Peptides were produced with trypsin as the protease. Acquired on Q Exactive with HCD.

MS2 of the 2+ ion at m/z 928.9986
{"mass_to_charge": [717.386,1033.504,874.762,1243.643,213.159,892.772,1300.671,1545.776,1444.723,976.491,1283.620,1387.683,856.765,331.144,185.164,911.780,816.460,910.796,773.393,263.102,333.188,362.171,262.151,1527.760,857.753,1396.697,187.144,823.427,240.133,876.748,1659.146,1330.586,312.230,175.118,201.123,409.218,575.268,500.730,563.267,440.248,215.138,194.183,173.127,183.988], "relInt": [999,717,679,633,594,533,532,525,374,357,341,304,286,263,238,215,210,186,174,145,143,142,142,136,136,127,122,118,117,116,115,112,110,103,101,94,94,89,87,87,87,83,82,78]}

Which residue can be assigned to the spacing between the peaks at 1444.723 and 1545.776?
The gap equals 101.053 and corresponds to threonine (T), which has a residue mass of 101.048.

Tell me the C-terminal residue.
Arginine (R).

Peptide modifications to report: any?
Yes: carbamidomethylation on C11.

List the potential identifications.
VLVTGSGPLGC(cam)VPSSLASR
Estimated confidence: firm

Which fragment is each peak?
175.12 = y1 | 262.15 = y2 | 333.19 = y3 | 717.39 = y7 | 816.46 = y8 | 976.49 = y9 | 1033.50 = y10 | 1243.64 = y12 | 1300.67 = y13 | 1387.68 = y14 | 1444.72 = y15 | 1545.78 = y16 | 773.39 = y16++ | 213.16 = b2 | 312.23 = b3 | 1283.62 = y13-NH3 | 1527.76 = y16-H2O | 185.16 = a2 | 173.13 = int. VT-CO | 201.12 = int. VT | 331.14 = int. LGC(cam)

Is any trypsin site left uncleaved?
None present.